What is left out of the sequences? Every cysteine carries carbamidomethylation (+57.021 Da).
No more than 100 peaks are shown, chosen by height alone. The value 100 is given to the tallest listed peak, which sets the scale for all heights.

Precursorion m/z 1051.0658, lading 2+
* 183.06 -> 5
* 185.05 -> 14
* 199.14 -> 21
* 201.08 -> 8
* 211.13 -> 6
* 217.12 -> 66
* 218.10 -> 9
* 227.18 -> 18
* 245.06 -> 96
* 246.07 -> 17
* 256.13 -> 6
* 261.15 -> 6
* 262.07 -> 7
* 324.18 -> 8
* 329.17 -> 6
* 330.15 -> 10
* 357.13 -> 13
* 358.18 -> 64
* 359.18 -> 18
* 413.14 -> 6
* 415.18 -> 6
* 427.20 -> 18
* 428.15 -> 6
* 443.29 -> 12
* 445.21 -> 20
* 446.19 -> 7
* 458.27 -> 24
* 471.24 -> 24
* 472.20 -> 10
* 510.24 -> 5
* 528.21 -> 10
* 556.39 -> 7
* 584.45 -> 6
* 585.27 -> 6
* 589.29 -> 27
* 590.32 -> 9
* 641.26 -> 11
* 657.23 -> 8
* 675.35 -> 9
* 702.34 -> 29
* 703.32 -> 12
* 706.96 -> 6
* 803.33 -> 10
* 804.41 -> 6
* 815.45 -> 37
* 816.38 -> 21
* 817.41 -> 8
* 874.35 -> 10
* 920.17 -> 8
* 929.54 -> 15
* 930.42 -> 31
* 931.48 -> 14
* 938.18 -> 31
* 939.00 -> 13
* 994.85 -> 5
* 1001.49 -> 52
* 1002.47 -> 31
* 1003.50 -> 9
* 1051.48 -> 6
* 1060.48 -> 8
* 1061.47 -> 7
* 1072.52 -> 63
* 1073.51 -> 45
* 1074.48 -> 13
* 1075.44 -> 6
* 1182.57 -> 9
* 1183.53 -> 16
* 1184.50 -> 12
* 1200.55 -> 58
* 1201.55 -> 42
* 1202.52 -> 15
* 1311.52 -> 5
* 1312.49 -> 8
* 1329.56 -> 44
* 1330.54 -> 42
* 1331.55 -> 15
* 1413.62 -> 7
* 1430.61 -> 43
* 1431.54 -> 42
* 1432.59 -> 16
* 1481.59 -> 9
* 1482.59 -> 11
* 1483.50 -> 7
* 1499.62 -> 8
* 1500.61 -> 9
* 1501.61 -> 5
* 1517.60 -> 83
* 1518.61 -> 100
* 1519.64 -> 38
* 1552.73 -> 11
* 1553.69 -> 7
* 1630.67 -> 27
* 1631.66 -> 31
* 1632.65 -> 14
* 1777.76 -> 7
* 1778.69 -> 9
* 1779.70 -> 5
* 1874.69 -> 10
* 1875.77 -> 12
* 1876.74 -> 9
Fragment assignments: 185.05 = y1 +R(+10), 256.13 = y2 +A, 357.13 = y3 +T, 458.27 = y4 +T, 589.29 = y5 +M, 702.34 = y6 +L, 815.45 = y7 +I, 930.42 = y8 +D, 1001.49 = y9 +A, 1072.52 = y10 +A, 1200.55 = y11 +Q, 1329.56 = y12 +E, 1430.61 = y13 +T, 1517.60 = y14 +S, 1630.67 = y15 +L, 1777.76 = y16 +F, 938.18 = y17++ +P, 227.18 = b2 +IL, 324.18 = b3 +P, 471.24 = b4 +F, 584.45 = b5 +L, 1182.57 = y11-H2O, 1183.53 = y11-NH3, 1311.52 = y12-H2O, 1312.49 = y12-NH3, 1413.62 = y13-NH3, 706.96 = y13-H2O++, 1499.62 = y14-H2O, 1500.61 = y14-NH3, 199.14 = a2, 443.29 = a4, 556.39 = a5, 472.20 = b4 M+1, 590.32 = y5 M+1, 703.32 = y6 M+1, 816.38 = y7 M+1, 931.48 = y8 M+1, 1002.47 = y9 M+1, 1073.51 = y10 M+1, 1184.50 = y11-NH3 M+1, 1201.55 = y11 M+1, 1330.54 = y12 M+1, 1431.54 = y13 M+1, 1501.61 = y14-NH3 M+1, 1631.66 = y15 M+1
Suggested sequence: ILPFLSTEQAADILMTTAR(+10) (99%)
PTMs: a heavy SILAC label on R19 | Calculated mass: 2100.1164 Da | Mass error: +0.3 ppm | Share of listed intensity explained: 56% | Protein match: Protein PAT1 homolog 1 (PATL1, Q86TB9) | Observed mass: 2100.117 Da

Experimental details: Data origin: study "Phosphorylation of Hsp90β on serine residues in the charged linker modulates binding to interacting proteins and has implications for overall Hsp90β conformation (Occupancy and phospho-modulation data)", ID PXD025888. The sample was sourced from Homo sapiens. Tandem mass spectra were obtained on Orbitrap Fusion. Fragment masses are of low resolution, good to about 0.5 m/z.